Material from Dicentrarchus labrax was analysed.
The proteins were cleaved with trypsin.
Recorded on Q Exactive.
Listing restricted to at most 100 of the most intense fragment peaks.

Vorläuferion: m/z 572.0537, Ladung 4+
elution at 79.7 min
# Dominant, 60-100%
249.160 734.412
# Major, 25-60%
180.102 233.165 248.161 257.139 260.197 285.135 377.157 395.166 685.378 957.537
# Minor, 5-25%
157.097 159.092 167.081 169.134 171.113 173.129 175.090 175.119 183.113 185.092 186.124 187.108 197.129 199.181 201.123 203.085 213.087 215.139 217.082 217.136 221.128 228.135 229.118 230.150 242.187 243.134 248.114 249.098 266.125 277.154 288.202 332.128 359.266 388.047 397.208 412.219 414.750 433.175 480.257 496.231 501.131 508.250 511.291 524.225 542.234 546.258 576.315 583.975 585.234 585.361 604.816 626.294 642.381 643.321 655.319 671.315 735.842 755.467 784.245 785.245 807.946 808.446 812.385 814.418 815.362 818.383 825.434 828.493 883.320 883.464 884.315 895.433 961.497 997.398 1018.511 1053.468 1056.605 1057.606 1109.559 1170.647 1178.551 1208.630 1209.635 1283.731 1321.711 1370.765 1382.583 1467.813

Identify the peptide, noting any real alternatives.
YLEQHFPSLNVESRPEVLK, probability 99%

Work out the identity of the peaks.
242.187,y2-H2O
249.160,a2
260.197,y2
277.154,b2
359.266,y3
377.157,int EQH-H2O
395.166,int EQH
412.219,int PSLN
414.750,y7^2+
508.250,int LEQH
511.291,int PSLNV
542.234,int EQHF
585.361,y5
643.321,a5
671.315,b5
734.412,y13^2+
807.946,y14^2+
808.446,y14^2+ M+1
818.383,b6
828.493,y7
957.537,y8
1056.605,y9
1057.606,y9 M+1
1170.647,y10
1283.731,y11
1370.765,y12
1467.813,y13

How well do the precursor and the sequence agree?
The m/z calculates to 572.0536, so the error is +0.2 ppm.

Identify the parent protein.
Heterochromatin protein 1-binding protein 3 (A0A8C4NHR9), residues 237 to 255.

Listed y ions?
y2, y3, y5, y7, y8, y9, y10, y11, y12, y13 and y14.

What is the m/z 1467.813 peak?
The ion y13 gives the peak at m/z 1467.813; it corresponds to the last 13 residues (PSLNVESRPEVLK), charge 1+.